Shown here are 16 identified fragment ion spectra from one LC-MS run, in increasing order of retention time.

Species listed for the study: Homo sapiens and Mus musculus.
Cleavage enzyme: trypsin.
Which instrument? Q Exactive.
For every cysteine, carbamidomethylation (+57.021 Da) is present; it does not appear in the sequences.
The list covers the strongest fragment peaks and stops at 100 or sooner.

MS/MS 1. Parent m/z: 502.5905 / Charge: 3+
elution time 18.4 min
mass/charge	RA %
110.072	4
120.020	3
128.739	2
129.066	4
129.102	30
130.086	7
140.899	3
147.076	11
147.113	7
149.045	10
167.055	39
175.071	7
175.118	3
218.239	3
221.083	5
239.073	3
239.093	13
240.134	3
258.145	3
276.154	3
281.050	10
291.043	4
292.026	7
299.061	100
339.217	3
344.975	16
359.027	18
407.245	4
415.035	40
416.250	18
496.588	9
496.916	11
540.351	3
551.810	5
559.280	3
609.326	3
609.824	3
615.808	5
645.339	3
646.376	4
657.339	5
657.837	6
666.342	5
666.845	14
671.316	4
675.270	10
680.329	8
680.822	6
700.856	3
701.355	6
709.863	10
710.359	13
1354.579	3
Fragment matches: 129.102 is y1-H2O; 416.250 is y7++; 710.359 is y12++ 13C; 496.916 is parent-NH3+++; 147.076 is a2; 675.270 is b6; 709.863 is y12++; 496.588 is parent-H2O+++; 680.329 is b12++; 147.113 is y1; 175.071 is b2; 130.086 is y1-NH3; 657.837 is y11-NH3++; 701.355 is y12-NH3++; 657.339 is y11-H2O++; 666.342 is y11++; 615.808 is b11++; 551.810 is y9++; 646.376 is y5; 407.245 is y7-H2O++; 671.316 is b12-H2O++; 258.145 is y2-H2O; 700.856 is y12-H2O++; 276.154 is y2; 609.824 is y10++ 13C; 609.326 is y10++
Possible identities: {"SSNDRDGKEKLEK": "99%"}
Backbone bonds with an ion: 8 of 12
Protein's organism: Homo sapiens

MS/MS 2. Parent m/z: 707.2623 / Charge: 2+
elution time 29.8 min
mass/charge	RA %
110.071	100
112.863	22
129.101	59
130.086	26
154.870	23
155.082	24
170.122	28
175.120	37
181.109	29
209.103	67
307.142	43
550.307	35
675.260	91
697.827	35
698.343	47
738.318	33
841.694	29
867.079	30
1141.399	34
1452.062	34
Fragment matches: 110.071 is immonium H; 675.260 is parent-CH4SO++; 209.103 is b2; 129.101 is y1-H2O; 307.142 is y2; 738.318 is y6; 181.109 is a2; 130.086 is y1-NH3
Possible identities: {"HAM(ox)CCPGNYCK": "90%"}
Backbone bonds with an ion: 3 of 10

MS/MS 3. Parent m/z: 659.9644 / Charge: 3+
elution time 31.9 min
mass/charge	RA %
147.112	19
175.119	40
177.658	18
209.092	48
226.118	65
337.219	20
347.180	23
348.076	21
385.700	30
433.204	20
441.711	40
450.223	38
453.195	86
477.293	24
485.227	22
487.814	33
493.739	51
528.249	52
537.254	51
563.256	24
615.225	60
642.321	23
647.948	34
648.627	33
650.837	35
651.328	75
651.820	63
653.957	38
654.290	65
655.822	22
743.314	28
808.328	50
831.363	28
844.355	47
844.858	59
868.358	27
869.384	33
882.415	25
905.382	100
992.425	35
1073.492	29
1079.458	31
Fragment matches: 905.382 is y9; 453.195 is y9++; 226.118 is b2-NH3; 654.290 is parent-NH3+++; 615.225 is internal PGTDED; 844.858 is b15++ 13C; 528.249 is b9-H2O++; 493.739 is b8++; 537.254 is b9++; 808.328 is y8; 844.355 is b15++; 441.711 is b7-NH3++; 653.957 is parent-H2O+++; 450.223 is b7++; 992.425 is y10; 1079.458 is y11; 385.700 is b6++; 1073.492 is b9; 868.358 is y16++; 882.415 is b7-NH3; 655.822 is b12-H2O++; 485.227 is b8-NH3++
Possible identities: {"NKKFDHESSPGTDEDKSG": "90%"}
Backbone bonds with an ion: 7 of 17
Protein's organism: Homo sapiens

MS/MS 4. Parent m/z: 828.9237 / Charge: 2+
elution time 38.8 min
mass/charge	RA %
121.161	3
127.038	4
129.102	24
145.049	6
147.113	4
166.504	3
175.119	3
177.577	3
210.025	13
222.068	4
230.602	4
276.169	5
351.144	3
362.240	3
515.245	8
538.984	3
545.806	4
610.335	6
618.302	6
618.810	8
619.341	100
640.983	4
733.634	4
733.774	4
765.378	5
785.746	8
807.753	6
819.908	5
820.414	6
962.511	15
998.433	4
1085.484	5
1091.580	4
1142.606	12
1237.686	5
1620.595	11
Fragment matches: 129.102 is y1-H2O; 1142.606 is y10; 515.245 is b5; 820.414 is parent-NH3++; 998.433 is b9; 147.113 is y1; 362.240 is y3
Possible identities: {"KAEGEPQEESPLKSK": "90%"}
Backbone bonds with an ion: 4 of 14

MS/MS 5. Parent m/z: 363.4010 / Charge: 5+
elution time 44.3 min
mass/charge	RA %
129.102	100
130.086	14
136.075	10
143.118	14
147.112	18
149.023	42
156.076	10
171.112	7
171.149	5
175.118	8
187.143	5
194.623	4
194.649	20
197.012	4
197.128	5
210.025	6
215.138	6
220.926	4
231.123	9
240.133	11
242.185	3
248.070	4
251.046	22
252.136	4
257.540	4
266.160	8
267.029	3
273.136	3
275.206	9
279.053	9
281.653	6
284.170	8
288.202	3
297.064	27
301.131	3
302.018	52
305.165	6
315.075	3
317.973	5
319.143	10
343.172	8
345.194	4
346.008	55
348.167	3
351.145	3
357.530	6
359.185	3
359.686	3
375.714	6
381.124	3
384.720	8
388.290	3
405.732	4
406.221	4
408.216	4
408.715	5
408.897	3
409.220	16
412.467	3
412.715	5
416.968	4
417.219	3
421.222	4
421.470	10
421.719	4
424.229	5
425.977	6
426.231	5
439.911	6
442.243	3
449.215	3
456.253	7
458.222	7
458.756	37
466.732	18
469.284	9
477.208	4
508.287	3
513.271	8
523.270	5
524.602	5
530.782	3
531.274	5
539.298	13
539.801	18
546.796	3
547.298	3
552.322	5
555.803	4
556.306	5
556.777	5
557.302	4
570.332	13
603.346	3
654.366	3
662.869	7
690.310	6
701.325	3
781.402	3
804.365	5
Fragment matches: 129.102 is y1-H2O; 147.112 is y1; 130.086 is y1-NH3; 570.332 is y5; 469.284 is y4; 266.160 is y2-H2O; 284.170 is y2; 384.720 is y7++; 662.869 is y12++; 375.714 is y7-H2O++; 524.602 is y14+++; 523.270 is b9++; 556.306 is y10++ 13C; 552.322 is y5-H2O; 555.803 is y10++; 547.298 is y10-H2O++ 13C; 546.796 is y10-H2O++; 242.185 is b2
Possible identities: {"IKSCTLARDPTTGKHK": "90%"}
Backbone bonds with an ion: 8 of 15

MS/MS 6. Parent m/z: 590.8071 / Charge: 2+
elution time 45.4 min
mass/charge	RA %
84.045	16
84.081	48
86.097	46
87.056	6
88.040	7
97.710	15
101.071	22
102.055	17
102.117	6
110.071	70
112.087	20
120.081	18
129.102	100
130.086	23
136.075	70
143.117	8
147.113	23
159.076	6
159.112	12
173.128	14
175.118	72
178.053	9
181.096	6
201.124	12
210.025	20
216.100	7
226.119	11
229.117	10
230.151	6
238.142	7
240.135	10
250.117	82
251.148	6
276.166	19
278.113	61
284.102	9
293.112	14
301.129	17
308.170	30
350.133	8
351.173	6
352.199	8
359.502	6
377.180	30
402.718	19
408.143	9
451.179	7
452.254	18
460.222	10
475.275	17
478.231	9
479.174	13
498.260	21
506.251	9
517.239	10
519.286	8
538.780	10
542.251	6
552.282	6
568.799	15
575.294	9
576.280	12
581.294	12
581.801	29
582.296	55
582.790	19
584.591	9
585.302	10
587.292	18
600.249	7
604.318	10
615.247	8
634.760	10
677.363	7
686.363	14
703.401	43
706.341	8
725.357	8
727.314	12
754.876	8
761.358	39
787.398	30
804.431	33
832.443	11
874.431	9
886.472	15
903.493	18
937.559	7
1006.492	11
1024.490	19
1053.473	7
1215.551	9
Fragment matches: 250.117 is a2; 175.118 is y1; 136.075 is immonium Y; 278.113 is b2; 582.296 is parent-NH3++; 804.431 is y7; 377.180 is b3; 787.398 is y7-NH3; 581.801 is parent-H2O++; 112.087 is immonium R-NH3; 402.718 is y7++; 903.493 is y8; 452.254 is y8++; 587.292 is y5-NH3; 475.275 is y4; 102.055 is immonium E; 84.045 is immonium E-H2O; 886.472 is y8-NH3; 686.363 is y6-NH3; 1006.492 is b9; 460.222 is b4-H2O; 604.318 is y5; 478.231 is b4; 706.341 is b6; 352.199 is y6++; 87.056 is a1
Possible identities: {"NYVTVESGRR": "99%"}
Backbone bonds with an ion: 6 of 9

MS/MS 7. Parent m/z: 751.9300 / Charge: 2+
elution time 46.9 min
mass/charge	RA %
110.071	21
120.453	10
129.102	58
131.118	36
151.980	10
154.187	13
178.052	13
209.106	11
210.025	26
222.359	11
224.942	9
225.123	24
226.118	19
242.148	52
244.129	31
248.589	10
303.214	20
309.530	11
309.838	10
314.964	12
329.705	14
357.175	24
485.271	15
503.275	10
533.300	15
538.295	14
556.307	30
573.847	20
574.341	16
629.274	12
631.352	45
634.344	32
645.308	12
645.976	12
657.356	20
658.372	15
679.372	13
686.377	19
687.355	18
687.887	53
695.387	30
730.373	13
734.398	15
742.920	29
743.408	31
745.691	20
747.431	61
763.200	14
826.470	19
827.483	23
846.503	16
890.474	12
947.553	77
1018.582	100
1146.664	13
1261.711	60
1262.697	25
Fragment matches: 1018.582 is y9; 947.553 is y8; 747.431 is y6; 1261.711 is y11; 129.102 is y1-H2O; 242.148 is b2; 631.352 is y11++; 634.344 is y5; 244.129 is internal DK; 743.408 is parent-NH3++; 695.387 is y12++; 556.307 is b5; 742.920 is parent-H2O++; 225.123 is b2-NH3; 357.175 is b3; 573.847 is y10++; 303.214 is y2; 657.356 is b6; 686.377 is y12-H2O++; 846.503 is y7; 533.300 is y4; 485.271 is b4; 538.295 is b5-H2O; 1146.664 is y10
Possible identities: {"LQDKATVLTTERK": "99%"}
Backbone bonds with an ion: 10 of 12

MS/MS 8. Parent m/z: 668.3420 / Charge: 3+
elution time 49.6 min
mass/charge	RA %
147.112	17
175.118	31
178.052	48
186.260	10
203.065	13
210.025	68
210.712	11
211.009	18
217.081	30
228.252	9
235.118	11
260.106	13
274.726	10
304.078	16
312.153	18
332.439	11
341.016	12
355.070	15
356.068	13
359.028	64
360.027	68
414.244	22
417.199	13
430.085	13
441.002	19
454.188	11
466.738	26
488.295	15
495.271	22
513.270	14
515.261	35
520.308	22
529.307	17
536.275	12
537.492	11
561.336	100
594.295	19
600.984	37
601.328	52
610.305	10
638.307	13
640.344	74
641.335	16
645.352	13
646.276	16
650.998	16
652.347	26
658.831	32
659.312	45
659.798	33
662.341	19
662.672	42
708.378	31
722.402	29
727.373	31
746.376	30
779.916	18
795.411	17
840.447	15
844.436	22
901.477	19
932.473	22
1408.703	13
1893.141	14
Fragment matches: 662.672 is parent-NH3+++; 600.984 is y15+++; 175.118 is y1; 746.376 is y6; 722.402 is y12++; 466.738 is y8++; 844.436 is y14++; 932.473 is y8; 662.341 is parent-H2O+++; 779.916 is y13++; 488.295 is y4; 203.065 is b2; 536.275 is b9++
Possible identities: {"SDLEDKRQVSVEEAKNR": "99%"}
Backbone bonds with an ion: 8 of 16

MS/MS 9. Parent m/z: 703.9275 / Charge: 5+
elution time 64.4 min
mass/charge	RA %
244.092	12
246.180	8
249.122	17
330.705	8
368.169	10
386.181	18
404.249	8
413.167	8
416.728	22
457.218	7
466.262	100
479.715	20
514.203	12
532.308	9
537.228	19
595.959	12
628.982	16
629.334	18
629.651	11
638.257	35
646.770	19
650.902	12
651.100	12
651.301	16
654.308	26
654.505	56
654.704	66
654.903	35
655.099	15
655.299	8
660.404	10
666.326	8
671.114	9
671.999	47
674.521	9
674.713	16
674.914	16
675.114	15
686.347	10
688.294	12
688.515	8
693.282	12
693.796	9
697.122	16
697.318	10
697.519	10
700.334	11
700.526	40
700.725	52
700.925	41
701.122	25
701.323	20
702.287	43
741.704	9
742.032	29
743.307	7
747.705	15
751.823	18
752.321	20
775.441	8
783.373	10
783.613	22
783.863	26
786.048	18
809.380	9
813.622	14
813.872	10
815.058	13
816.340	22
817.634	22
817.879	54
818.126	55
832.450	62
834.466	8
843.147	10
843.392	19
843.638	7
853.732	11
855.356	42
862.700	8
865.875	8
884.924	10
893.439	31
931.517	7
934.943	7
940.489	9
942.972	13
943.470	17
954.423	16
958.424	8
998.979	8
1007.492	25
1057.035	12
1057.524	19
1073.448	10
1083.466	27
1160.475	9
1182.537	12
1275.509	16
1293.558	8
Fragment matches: 466.262 is y9++; 654.704 is y29^5 13C2; 832.450 is y8; 654.505 is y29^5 13C; 700.725 is parent-NH3^5 13C; 671.999 is y18+++; 702.287 is b12++; 700.925 is parent-NH3^5 13C2; 700.526 is parent-NH3^5; 638.257 is b11++; 654.903 is y29^5 13C3; 893.439 is y16++; 654.308 is y29^5; 1007.492 is y18++; 701.122 is parent-NH3^5 13C3; 816.340 is b14++; 416.728 is y8++; 479.715 is b8++; 752.321 is b13++ 13C; 843.392 is b7; 537.228 is b9++; 786.048 is y21+++; 751.823 is b13++; 386.181 is b3; 943.470 is y17++ 13C; 249.122 is b2; 628.982 is y17+++; 1275.509 is b11; 747.705 is y20+++; 815.058 is y22+++; 942.972 is y17++; 693.282 is b12-H2O++; 595.959 is y16+++; 244.092 is internal DQ; 1057.035 is y19++; 660.404 is y6; 884.924 is y16-NH3++; 368.169 is b3-H2O; 1073.448 is b9; 532.308 is y5; 1160.475 is b10; 330.705 is y6++; 246.180 is y2; 998.979 is y18-NH3++; 958.424 is b8; 404.249 is y4; 865.875 is b15++; 457.218 is b4; 743.307 is b13-NH3++; 931.517 is y9
Possible identities: {"FTHAKEEDDSDQVEVPRDQENDVGDKQSAVK": "99%"}
Backbone bonds with an ion: 18 of 30
Protein's organism: Homo sapiens

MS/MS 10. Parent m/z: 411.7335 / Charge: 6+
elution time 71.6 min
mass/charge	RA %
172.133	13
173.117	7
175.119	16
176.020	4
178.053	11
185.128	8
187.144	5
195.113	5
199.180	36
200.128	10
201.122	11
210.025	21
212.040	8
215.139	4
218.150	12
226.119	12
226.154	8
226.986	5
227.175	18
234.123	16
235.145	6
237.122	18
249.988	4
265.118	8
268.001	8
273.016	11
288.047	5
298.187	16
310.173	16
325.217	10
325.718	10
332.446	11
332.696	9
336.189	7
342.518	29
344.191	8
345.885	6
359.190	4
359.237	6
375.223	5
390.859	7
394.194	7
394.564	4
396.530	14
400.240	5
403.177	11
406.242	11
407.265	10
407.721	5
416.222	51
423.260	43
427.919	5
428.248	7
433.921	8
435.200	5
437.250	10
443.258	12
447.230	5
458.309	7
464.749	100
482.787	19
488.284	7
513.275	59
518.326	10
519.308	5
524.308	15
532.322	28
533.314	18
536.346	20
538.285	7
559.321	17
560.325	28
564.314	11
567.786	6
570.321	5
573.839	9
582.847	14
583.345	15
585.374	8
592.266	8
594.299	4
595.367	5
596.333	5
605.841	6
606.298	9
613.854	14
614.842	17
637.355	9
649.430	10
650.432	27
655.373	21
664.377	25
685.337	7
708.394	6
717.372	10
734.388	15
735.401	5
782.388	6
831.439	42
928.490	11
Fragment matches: 464.749 is y8++; 513.275 is y9++; 416.222 is y7++; 831.439 is y7; 342.518 is y9+++; 532.322 is b10++; 664.377 is b12++; 655.373 is b12-H2O++; 482.787 is b9++; 734.388 is y6; 613.854 is b11++; 218.150 is y2; 443.258 is b12+++; 201.122 is y2-NH3; 928.490 is y8; 685.337 is internal PKEQMA
Possible identities: {"TKGRPKAPQVYTIPPPKEQMAK": "90%"}
Backbone bonds with an ion: 9 of 21

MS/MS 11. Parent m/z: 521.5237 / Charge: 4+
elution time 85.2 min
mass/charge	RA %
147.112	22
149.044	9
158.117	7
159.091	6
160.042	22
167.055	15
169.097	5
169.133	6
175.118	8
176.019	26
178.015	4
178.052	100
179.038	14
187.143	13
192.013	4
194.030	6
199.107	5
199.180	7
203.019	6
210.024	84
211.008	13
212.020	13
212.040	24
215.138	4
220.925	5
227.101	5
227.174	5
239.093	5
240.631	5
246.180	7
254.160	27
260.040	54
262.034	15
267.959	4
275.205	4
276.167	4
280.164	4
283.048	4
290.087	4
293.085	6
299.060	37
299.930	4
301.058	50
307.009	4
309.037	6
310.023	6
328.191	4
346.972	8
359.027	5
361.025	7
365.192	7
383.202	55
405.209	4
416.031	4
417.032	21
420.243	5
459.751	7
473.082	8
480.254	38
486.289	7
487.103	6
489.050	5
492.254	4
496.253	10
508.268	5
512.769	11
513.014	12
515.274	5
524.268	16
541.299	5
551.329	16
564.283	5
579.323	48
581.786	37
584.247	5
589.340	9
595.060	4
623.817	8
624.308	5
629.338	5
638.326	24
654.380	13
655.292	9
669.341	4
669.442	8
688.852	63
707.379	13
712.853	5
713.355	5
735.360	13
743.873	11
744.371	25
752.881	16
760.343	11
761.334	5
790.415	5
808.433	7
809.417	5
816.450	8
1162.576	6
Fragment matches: 688.852 is y13++; 383.202 is b3; 579.323 is b5; 480.254 is b4; 581.786 is y11++; 254.160 is b2; 744.371 is y14-NH3++; 638.326 is y12++; 147.112 is y1; 551.329 is a5; 524.268 is y10++; 752.881 is y14++; 707.379 is b6; 743.873 is y14-H2O++; 365.192 is b3-H2O; 459.751 is y9++; 246.180 is y2; 808.433 is b7; 1162.576 is y11; 240.631 is b4++; 790.415 is b7-H2O; 420.243 is y4
Possible identities: {"RPEPVQTLDEARDGVSSVK": "99%"}
Backbone bonds with an ion: 12 of 18
Protein's organism: Homo sapiens

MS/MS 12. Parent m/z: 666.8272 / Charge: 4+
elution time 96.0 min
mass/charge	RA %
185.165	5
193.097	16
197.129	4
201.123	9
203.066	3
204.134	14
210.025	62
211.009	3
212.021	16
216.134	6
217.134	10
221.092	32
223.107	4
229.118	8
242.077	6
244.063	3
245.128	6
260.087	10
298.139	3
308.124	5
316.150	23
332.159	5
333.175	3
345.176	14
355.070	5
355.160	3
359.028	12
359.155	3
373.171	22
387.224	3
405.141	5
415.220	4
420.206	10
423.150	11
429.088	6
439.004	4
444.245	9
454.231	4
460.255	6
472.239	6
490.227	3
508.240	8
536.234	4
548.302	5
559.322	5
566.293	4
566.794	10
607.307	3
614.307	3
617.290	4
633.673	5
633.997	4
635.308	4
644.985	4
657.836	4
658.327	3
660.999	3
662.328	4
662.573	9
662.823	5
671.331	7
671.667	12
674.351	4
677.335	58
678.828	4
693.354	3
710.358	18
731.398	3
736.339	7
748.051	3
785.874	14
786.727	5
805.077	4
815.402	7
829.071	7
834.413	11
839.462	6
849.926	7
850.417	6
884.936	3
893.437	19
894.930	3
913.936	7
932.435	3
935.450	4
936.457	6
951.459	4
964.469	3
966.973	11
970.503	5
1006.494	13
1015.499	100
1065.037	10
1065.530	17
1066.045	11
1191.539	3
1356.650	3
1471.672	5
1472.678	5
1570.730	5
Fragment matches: 1015.499 is y17++; 677.335 is y17+++; 221.092 is b2; 316.150 is y3-NH3; 373.171 is internal GSDI; 893.437 is y15++; 710.358 is y18+++; 1065.530 is y18++ 13C; 193.097 is a2; 345.176 is internal KSE; 785.874 is y13++; 204.134 is y2; 1006.494 is y17-H2O++; 966.973 is y16++; 423.150 is b4; 834.413 is y22+++; 1065.037 is y18++; 260.087 is internal GSD; 420.206 is y4; 217.134 is internal PF-CO; 201.123 is internal DI-CO; 662.573 is parent-NH3++++; 508.240 is a5; 229.118 is internal DI; 736.339 is y12++; 815.402 is y21+++; 849.926 is y14++; 472.239 is internal KVDE; 245.128 is internal PF; 242.077 is internal GSD-H2O; 839.462 is y7; 460.255 is internal PFSK; 216.134 is internal SK; 405.141 is b4-H2O; 970.503 is y8; 559.322 is internal PFSKV; 1472.678 is y12 13C; 1471.672 is y12; 332.159 is internal PFS; 1570.730 is y13; 308.124 is b3; 548.302 is y5; 662.823 is parent-NH3++++ 13C; 662.328 is parent-H2O++++; 197.129 is internal VP; 635.308 is b6; 674.351 is internal PFSKVD; 536.234 is b5; 415.220 is internal SDIV; 617.290 is b6-H2O; 644.985 is y16+++; 678.828 is y11++; 614.307 is y10++; 1356.650 is y11; 693.354 is y6-H2O; 203.066 is internal SD; 748.051 is y19+++; 333.175 is y3; 607.307 is a6
Possible identities: {"YGSDIVPFSKVDEEQMKYKSEGK": "99%"}
Backbone bonds with an ion: 19 of 22
Protein's organism: Homo sapiens

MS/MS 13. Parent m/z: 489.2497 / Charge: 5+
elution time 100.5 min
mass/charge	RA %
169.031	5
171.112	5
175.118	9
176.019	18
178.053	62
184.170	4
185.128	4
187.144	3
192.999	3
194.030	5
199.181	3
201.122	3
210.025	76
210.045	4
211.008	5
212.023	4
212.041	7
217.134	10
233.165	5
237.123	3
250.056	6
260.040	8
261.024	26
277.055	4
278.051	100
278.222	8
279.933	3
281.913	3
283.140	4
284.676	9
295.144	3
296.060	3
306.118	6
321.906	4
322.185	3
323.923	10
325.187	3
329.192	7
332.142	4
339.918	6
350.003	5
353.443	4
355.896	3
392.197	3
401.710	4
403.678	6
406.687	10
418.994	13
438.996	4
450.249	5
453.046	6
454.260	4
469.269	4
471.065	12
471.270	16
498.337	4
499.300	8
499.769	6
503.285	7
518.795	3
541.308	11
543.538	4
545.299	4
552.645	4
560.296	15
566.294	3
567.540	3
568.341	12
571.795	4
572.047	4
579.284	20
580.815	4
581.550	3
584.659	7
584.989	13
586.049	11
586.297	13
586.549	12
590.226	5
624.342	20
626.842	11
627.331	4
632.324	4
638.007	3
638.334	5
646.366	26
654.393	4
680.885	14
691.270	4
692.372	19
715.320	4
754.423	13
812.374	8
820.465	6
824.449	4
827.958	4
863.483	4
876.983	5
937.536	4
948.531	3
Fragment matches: 579.284 is y4; 624.342 is y10++; 692.372 is y5; 560.296 is y9++; 680.885 is y11++; 584.989 is y14+++ 13C; 754.423 is y12++; 175.118 is y1; 584.659 is y14+++; 503.285 is y12+++; 820.465 is y6; 450.249 is y3; 691.270 is b6; 827.958 is y13++; 454.260 is y11+++; 638.007 is y15+++; 322.185 is y2; 948.531 is y7
Possible identities: {"TGDKECPFFIKGNQKLEQFR": "99%"}
Backbone bonds with an ion: 14 of 19

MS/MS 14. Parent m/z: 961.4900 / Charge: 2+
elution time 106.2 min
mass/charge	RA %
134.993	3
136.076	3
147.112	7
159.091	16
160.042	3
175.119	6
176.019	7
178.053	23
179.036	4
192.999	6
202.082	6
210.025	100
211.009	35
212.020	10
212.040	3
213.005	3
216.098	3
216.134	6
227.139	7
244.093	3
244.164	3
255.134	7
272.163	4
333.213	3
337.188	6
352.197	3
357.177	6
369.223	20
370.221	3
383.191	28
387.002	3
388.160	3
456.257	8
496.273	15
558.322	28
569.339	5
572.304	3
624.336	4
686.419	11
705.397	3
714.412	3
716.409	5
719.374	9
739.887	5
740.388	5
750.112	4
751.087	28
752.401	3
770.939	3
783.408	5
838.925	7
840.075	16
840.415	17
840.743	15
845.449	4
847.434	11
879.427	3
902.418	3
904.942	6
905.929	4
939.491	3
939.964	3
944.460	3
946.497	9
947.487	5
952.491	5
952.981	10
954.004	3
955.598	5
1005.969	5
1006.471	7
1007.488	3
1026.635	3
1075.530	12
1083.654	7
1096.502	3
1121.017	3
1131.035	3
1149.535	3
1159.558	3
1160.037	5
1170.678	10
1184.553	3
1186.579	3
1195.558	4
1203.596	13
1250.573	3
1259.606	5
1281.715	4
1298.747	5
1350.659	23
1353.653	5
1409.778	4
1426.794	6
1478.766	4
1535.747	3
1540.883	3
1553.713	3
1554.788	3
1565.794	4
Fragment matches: 1350.659 is y11; 369.223 is y3; 1203.596 is y10; 1075.530 is y9; 847.434 is b7; 952.981 is parent-NH3++; 719.374 is b6; 946.497 is y8; 456.257 is y4; 838.925 is y14-NH3++; 175.119 is y1; 357.177 is b3; 904.942 is y15++; 716.409 is y6; 740.388 is y12++ 13C; 1353.653 is b11; 739.887 is y12++; 952.491 is parent-H2O++; 783.408 is y13++; 569.339 is y5; 845.449 is y7; 1565.794 is y13; 1478.766 is y12; 1186.579 is y10-NH3; 1535.747 is b13-H2O; 572.304 is b5; 352.197 is y3-NH3
Possible identities: {"IDQSKFQETEFLSPPR": "99%"}
Backbone bonds with an ion: 13 of 15
Protein's organism: Homo sapiens

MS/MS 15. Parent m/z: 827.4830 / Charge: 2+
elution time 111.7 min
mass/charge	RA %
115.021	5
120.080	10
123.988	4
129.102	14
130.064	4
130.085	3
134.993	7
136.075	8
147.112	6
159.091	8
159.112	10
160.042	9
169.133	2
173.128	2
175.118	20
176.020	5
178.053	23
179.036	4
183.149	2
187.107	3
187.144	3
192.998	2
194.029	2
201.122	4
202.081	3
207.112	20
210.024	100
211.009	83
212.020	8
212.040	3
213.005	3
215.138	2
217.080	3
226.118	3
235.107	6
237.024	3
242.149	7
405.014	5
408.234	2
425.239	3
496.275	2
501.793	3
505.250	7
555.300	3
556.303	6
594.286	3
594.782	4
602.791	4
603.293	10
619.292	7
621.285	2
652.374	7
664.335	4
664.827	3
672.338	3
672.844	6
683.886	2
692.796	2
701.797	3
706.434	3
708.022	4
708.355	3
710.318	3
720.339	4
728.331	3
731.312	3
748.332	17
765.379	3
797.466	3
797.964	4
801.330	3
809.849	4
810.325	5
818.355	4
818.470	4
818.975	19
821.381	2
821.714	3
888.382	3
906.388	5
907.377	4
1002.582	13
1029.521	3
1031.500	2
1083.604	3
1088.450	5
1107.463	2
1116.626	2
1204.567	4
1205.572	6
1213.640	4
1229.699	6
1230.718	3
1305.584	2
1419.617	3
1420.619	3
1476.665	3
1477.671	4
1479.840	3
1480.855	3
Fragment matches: 207.112 is b2-H2O; 175.118 is y1; 1002.582 is y9; 652.374 is b6; 1229.699 is b12; 818.470 is parent-H2O++; 1480.855 is b14 13C; 425.239 is b4; 706.434 is y6; 1479.840 is b14; 501.793 is y9++; 683.886 is b13++; 496.275 is b5; 408.234 is y3-NH3
Possible identities: {"(pyro)-QLSLARPQAPALHLR": "99%"}
Backbone bonds with an ion: 7 of 14
Protein's organism: Homo sapiens

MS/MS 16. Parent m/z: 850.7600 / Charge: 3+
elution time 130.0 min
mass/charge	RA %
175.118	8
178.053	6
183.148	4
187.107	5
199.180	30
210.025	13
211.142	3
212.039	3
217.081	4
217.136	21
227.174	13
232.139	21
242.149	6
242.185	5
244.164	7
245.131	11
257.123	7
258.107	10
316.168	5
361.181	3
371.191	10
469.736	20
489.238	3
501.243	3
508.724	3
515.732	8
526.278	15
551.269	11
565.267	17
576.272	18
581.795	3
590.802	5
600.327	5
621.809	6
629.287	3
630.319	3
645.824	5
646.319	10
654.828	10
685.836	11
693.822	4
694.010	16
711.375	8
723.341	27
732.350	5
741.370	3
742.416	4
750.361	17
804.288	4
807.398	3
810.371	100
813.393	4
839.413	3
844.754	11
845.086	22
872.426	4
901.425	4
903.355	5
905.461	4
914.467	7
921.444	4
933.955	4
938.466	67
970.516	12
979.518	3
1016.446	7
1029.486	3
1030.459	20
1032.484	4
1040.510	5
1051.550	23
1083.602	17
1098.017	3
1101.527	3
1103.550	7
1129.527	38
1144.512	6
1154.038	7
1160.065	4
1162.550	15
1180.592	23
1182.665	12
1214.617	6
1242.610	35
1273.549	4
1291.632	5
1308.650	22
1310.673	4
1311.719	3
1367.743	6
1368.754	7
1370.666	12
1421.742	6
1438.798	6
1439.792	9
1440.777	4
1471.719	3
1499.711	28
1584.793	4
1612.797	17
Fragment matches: 810.371 is y7; 938.466 is y8; 1129.527 is b10; 1242.610 is b11; 199.180 is a2; 1499.711 is b13; 723.341 is y6; 1180.592 is y10; 1051.550 is y9; 845.086 is parent-NH3+++; 1308.650 is y11; 232.139 is y2; 1030.459 is b9; 469.736 is y8++; 576.272 is y5; 1612.797 is b14; 750.361 is b13++; 565.267 is b10++; 526.278 is y9++; 1162.550 is y20++; 227.174 is b2; 1370.666 is b12; 685.836 is b12++; 844.754 is parent-H2O+++; 258.107 is internal QE; 371.191 is internal IQE; 646.319 is y11-NH3++; 654.828 is y11++; 515.732 is b9++; 711.375 is y12++; 175.118 is y1; 914.467 is b16++; 1154.038 is y20-NH3++; 1421.742 is y12; 242.149 is internal IQ; 1214.617 is a11; 621.809 is b11++; 1291.632 is y11-NH3; 242.185 is internal IK; 645.824 is y11-H2O++; 732.350 is y19+++; 1040.510 is y18++; 590.802 is y10++; 1160.065 is b20++; 901.425 is b8; 1584.793 is a14; 921.444 is y8-NH3; 933.955 is y16++; 361.181 is y3; 1101.527 is a10; 581.795 is y10-H2O++; 489.238 is y4; 1098.017 is y19++; 1471.719 is a13
Possible identities: {"LIEDGRGCEVIQEIKSFSQEGR": "99%"}
Backbone bonds with an ion: 18 of 21